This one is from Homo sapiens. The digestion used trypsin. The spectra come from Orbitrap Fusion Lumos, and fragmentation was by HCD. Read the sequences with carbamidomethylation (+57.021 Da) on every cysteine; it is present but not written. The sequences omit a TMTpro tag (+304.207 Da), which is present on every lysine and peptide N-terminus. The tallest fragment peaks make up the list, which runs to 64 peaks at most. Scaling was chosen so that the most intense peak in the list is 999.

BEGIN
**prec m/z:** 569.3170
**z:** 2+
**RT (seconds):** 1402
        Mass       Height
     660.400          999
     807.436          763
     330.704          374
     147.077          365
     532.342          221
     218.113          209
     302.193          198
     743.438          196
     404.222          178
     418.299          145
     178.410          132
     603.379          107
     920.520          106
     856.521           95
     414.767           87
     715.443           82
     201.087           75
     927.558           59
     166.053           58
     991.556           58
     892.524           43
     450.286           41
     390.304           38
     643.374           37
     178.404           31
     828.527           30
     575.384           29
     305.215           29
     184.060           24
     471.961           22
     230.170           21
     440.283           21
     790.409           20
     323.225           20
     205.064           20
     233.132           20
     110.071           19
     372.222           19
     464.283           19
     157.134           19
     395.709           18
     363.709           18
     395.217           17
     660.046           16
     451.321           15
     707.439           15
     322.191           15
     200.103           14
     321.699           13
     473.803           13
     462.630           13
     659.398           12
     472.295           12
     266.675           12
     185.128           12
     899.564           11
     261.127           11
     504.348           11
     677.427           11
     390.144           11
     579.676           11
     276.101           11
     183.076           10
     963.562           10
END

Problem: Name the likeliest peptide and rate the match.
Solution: INAGM[Oxidation]LAQ - 99%

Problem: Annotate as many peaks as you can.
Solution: y1 (147.077), internal LA-CO (157.134), internal LA (185.128), y2-H2O (200.103), y2-NH3 (201.087), internal GM[Oxidation] (205.064), y2 (218.113), internal M[Oxidation]L-CO (233.132), internal M[Oxidation]L (261.127), internal AGM[Oxidation] (276.101), intact tag (305.215), internal NAGM[Oxidation] (390.144), a1 (390.304), b1 (418.299), a2 (504.348), b2 (532.342), a3 (575.384), b3 (603.379), b4-NH3 (643.374), b4 (660.400), b5-CH4SO (743.438), b5-NH3 (790.409), b5 (807.436), b6-CH4SO (856.521), a6 (892.524), b6 (920.520), b7-CH4SO (927.558), a7 (963.562), b7 (991.556)

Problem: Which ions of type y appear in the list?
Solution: y1 and y2.

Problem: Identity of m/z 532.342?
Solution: m/z 532.342: b2, the first 2 residues (IN), charge 1+.

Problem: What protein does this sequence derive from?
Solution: Replication protein A 14 kDa subunit (RPA3, P35244), residues 12 to 19.

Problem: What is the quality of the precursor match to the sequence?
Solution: Since the calculated m/z is 569.3165, the error works out to +0.9 ppm.